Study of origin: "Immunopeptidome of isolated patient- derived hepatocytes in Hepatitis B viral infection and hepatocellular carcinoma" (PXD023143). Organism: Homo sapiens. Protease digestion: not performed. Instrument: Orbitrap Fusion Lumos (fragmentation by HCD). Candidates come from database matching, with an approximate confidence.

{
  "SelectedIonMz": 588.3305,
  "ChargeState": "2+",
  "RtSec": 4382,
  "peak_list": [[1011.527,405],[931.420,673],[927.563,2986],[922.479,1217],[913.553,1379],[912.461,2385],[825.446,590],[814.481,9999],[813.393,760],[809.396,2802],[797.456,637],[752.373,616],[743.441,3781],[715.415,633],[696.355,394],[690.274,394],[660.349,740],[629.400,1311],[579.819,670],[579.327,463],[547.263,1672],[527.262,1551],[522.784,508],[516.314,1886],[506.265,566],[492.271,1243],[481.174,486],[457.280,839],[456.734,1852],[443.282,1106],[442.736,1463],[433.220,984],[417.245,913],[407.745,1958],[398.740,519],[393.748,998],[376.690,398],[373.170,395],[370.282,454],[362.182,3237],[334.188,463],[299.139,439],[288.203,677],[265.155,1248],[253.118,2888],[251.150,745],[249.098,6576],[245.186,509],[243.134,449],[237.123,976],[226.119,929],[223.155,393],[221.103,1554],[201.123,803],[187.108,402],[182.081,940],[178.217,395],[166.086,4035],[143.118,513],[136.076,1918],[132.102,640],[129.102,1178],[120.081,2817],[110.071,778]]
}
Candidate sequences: {"(pyro)-QHLANIVERL": 0.99}
PTMs: cyclisation to pyroglutamate on the N-terminus | Formula: C52H86N16O15 | Calculated mass: 1174.6459 Da | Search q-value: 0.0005 | Observed mass: 1174.646 Da
Labelled peaks: 814.481 y7, 249.098 b2, 743.441 y6, 362.182 b3, 927.563 y8, 407.745 y7++, 516.314 y4, 547.263 b5, 221.103 a2, 629.400 y5, 433.220 b4, 417.245 y3, 110.071 immonium H, 251.150 int(HL), 660.349 b6, 288.203 y2, 579.819 precursor-NH3++, 132.102 y1, 797.456 y7-NH3, 398.740 y7-H2O++, 522.784 b9++, 579.327 precursor-H2O++, 334.188 a3, 223.155 int(HL-CO)